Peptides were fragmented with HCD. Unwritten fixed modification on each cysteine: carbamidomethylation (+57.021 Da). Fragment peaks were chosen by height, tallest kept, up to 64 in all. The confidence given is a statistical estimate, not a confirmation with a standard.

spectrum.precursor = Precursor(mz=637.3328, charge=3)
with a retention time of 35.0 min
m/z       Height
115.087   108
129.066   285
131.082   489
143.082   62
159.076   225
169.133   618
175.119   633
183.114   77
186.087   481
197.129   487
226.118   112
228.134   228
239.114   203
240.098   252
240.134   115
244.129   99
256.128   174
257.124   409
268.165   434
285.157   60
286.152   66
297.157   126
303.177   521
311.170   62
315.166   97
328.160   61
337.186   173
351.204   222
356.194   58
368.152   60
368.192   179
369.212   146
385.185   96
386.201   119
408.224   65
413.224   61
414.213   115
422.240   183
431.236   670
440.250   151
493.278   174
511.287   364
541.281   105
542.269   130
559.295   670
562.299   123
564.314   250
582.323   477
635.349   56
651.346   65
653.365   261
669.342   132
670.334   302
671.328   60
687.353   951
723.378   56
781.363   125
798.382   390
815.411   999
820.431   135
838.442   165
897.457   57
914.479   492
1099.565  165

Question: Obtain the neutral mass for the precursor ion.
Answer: Neutral mass: 1908.977 Da; formula: (m/z − 1.00728) × 3.

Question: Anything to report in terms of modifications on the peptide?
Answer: No, nothing to report.

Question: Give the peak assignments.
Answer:
175.119 → y1 +R
303.177 → y2 +Q
431.236 → y3 +Q
559.295 → y4 +Q
687.353 → y5 +Q
815.411 → y6 +Q
914.479 → y7 +V
1099.565 → y9 +GQ
159.076 → b2 +SA
256.128 → b3 +P
286.152 → y2-NH3
413.224 → y3-H2O
414.213 → y3-NH3
541.281 → y4-H2O
542.269 → y4-NH3
798.382 → y6-NH3
897.457 → y7-NH3
337.186 → b4-H2O
408.224 → b5-H2O
651.346 → b8-H2O
131.082 → a2
228.134 → a3
115.087 → internal-AA-CO
129.066 → internal-AG
143.082 → internal-AA
169.133 → internal-PV-CO
186.087 → internal-GQ
197.129 → internal-PV
226.118 → internal-ATA-H2O
244.129 → internal-ATA
257.124 → internal-QQ
268.165 → internal-APV
285.157 → internal-GQV
315.166 → internal-ATAA
328.160 → internal-AAGQ
356.194 → internal-QVQ
369.212 → internal-PVAT
385.185 → internal-QQQ
440.250 → internal-PVATA
511.287 → internal-PVATAA

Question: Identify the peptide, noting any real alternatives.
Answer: SAPVATAAAAGQVQQQQQR
Match confidence: very high, 99%
Other possibilities: n/a

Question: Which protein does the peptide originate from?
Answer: Protein phosphatase 1 regulatory subunit 14C (PPP1R14C, Q8TAE6), residues 47 to 65.

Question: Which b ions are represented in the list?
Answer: b2 and b3.